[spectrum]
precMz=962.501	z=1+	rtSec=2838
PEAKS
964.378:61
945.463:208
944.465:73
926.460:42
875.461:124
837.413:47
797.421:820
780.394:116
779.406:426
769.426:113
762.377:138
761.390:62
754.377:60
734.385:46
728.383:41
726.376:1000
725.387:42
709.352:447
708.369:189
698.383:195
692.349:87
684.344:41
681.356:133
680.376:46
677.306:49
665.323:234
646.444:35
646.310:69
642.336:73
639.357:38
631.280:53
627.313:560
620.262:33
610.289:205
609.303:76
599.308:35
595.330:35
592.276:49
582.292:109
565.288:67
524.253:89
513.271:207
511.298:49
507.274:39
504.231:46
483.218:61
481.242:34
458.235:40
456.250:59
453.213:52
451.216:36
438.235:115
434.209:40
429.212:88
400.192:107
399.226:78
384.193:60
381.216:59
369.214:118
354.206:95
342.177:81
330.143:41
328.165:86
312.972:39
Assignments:
| m/z | ion |
|---|---|
| 507.274 | y5 |
| 665.323 | y7 +TG |
| 875.461 | y9 +PL |
| 399.226 | b4 |
| 456.250 | b5 +G |
| 513.271 | b6 +G |
| 627.313 | b7 +N |
| 726.376 | b8 +V |
| 797.421 | b9 +A |
| 761.390 | y8-NH3 |
| 438.235 | b5-H2O |
| 609.303 | b7-H2O |
| 610.289 | b7-NH3 |
| 708.369 | b8-H2O |
| 709.352 | b8-NH3 |
| 779.406 | b9-H2O |
| 780.394 | b9-NH3 |
| 698.383 | a8 |
| 769.426 | a9 |
| 944.465 | precursor-H2O |
| 945.463 | precursor-NH3 |
| 328.165 | int(GGNV) |
| 330.143 | int(TGGN) |
| 342.177 | int(GNVA) |
| 369.214 | int(PLTG) |
Best candidate: SPLTGGNVAF 0.99
Modifications: none
Molecular formula: C43H67N11O14
Calculated monoisotopic mass: 961.4869 Da
Share of listed intensity explained: 71%
Cleavages seen: 8 of 9
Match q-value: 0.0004
Protein: Laminin subunit gamma-1 (LAMC1, P11047)
Species: Homo sapiens

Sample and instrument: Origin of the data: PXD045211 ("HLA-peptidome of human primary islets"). Sample: Homo sapiens. Recorded for this sample: material: pancreatic islets; clinical group: non-diabetic donor; treatment: none (untreated); extract: HLA class I-bound peptides (W6/32 immunoprecipitation). Undigested sample; no protease applied. Instrument: timsTOF SCP.